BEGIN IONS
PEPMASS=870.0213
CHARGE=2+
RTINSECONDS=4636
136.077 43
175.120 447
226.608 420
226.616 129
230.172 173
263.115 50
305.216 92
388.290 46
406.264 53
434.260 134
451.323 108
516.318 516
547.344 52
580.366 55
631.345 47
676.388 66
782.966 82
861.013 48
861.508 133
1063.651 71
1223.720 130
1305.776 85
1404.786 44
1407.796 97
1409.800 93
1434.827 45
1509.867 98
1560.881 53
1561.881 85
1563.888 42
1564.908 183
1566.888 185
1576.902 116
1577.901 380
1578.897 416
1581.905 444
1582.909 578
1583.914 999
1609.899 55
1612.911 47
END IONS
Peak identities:
175.120	y1
305.216	whole tag
406.264	a1
434.260	b1
516.318	y4
547.344	b2
631.345	y5
676.388	b3
782.966	b8^2
861.013	precursor-H2O^2
861.508	precursor-NH3^2
1063.651	y6
1223.720	b5
1305.776	y8
1564.908	b8
Leading candidate: (+304.21)-ELEK(+304.21)DLIDR (confidence 99%)
Elemental formula: C64[13C]14H133N15[15N]4O24 | Bonds covered: 6 of 8 | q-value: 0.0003 | Observed mass: 1738.028 Da

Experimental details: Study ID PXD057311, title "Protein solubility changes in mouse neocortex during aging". Sample: Mus musculus. The study examines how protein solubility changes in mouse neocortex during aging, profiling the insoluble proteome (insolubilome) as a readout of proteostasis. Neocortex tissue fractions from mice of different ages were labelled with 18-plex TMT, pooled and fractionated, so every run contains all conditions. The sample: run type: fraction series; material: neocortex; fraction: basic pH fraction 54. The digestion used trypsin. Spectra were recorded on Orbitrap Exploris 480 using HCD fragmentation.